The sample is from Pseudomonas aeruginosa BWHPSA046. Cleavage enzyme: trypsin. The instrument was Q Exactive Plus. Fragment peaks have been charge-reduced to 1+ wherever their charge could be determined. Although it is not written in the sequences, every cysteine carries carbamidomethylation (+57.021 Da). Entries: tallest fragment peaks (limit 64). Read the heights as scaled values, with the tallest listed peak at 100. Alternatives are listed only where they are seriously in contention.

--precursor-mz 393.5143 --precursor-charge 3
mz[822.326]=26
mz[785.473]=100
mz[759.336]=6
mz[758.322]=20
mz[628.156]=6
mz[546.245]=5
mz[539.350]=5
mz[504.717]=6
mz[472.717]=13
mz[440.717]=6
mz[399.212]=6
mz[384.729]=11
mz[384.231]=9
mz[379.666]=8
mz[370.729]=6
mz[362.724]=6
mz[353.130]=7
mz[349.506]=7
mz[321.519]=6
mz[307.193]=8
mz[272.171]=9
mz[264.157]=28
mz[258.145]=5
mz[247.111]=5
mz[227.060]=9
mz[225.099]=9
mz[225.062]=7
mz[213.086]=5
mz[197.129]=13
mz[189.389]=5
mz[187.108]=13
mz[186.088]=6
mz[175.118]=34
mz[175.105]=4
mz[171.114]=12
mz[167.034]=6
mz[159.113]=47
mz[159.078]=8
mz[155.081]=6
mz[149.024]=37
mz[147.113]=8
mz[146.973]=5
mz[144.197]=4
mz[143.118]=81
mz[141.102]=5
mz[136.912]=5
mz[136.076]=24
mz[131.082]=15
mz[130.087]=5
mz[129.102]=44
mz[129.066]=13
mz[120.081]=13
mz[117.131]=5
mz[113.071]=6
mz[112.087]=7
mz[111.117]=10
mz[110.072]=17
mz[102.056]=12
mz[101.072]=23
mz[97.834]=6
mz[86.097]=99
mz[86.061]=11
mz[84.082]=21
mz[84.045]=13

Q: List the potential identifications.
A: GLSVM[Oxidation]EM[Oxidation]SHR, 99%

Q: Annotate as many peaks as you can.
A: {"imm. L/I": 86.097, "a2": 143.118, "y1": 175.118, "y6": 822.326, "imm. H": 110.072, "y8-CH4SO 2+": 472.717, "imm. E-H2O": 84.045, "imm. E": 102.056, "b2": 171.114, "imm. R-NH3": 112.087, "y3": 399.212, "y8 2+": 504.717, "b3": 258.145, "y4": 546.245}

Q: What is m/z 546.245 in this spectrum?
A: Identity of m/z 546.245: y4 - the last 4 residues (MSHR), charge 1+.

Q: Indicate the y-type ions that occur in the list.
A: y1, y3, y4, y6 and y8.

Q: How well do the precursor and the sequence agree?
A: Error in ppm: -0.8 (calculated m/z 393.5146).